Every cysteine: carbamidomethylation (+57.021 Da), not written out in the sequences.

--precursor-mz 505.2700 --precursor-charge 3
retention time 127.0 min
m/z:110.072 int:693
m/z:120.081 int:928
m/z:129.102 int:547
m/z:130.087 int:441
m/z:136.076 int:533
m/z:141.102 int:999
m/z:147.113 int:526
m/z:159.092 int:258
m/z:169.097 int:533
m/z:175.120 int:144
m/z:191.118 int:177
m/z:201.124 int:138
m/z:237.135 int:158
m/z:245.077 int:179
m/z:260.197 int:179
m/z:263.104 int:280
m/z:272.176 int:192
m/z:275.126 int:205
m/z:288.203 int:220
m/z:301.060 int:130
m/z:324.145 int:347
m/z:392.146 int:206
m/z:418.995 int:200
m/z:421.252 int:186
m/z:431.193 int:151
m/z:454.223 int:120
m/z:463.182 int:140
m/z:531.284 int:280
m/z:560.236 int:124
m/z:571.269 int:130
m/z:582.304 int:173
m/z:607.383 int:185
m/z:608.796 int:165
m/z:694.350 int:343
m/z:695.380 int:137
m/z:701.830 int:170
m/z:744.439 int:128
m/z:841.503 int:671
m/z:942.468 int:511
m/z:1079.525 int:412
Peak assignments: 141.102 (a(2)) | 120.081 (imm(F)) | 110.072 (imm(H)) | 841.503 (y(7)) | 129.102 (y(1)-H2O) | 136.076 (imm(Y)) | 169.097 (b(2)) | 147.113 (y(1)) | 130.087 (y(1)-NH3) | 263.104 (FD internal) | 392.146 (FDE internal) | 421.252 (y(7)(2+)) | 607.383 (y(5)) | 245.077 (DE internal) | 260.197 (y(2)) | 582.304 (PHYAL internal) | 431.193 (b(4)) | 463.182 (AFDE internal) | 571.269 (b(10)(2+)) | 744.439 (y(6)) | 560.236 (b(5)) | 454.223 (b(8)(2+))
Peptide call: PAFDELPHYALLK
Confidence: probable
Alternatives: none in contention
PTMs: none
Elemental formula: C73H108N16O19
Calculated monoisotopic mass: 1512.7977 Da
Intensity explained: 66%
Source protein: Ribosome biogenesis protein BRX1 homolog (BRIX1, Q8TDN6)
Taxon: Homo sapiens
Measured neutral mass: 1512.788 Da
Residues the ladder does not order: P1-A2, F3-D4, Y9-A10

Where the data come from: Material from Homo sapiens was analysed. The sample: strain: MCF7; material: cell line. Precursors were fragmented using HCD.